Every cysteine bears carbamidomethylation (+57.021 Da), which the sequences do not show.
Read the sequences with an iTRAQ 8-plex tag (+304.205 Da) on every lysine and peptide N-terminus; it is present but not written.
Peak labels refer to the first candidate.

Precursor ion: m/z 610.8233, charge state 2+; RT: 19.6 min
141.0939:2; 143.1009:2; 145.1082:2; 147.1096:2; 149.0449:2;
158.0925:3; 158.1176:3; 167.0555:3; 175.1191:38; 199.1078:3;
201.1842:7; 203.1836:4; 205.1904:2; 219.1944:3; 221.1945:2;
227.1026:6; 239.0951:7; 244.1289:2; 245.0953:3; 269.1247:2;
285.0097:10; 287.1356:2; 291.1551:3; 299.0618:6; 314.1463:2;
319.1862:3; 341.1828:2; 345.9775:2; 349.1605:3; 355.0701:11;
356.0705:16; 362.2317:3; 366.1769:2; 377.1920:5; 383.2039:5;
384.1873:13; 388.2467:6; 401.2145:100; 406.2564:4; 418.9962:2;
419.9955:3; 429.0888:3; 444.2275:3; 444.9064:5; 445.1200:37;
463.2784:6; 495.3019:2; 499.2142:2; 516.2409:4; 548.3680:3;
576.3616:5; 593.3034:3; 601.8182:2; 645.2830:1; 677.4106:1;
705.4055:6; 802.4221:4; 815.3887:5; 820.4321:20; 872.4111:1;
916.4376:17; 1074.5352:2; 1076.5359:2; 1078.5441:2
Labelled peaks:
401.2145 y3
175.1191 y1
820.4321 b5
384.1873 y3-NH3
227.1026 PE internal
463.2784 b2
705.4055 b4
576.3616 b3
383.2039 y3-H2O
815.3887 y7
802.4221 b5-H2O
406.2564 b1
516.2409 y4
548.3680 a3
158.0925 y1-NH3
199.1078 PE-CO internal
601.8182 precursor-H2O^2
499.2142 y4-NH3
287.1356 y2-NH3
677.4106 a4
645.2830 y5
Best hit: TGLEDPER
Chance of being right: 0.99
Competing matches: n/a
Calculated monoisotopic mass: 1219.6351 Da; Error: -2.5 ppm; Backbone bonds with an ion: 6 of 7; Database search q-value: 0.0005; Protein match: Myosin-10 (Myh10, Q9JLT0); Location: 5-12; Stretches of unproven order: P6-E7

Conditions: In terms of species, the sample is from Rattus rattus. Recorded for this sample: material: INS-1E insulinoma cells; strain: INS-1E. The digest was prepared with trypsin. Spectra were acquired by HCD fragmentation; the instrument was LTQ Orbitrap Velos.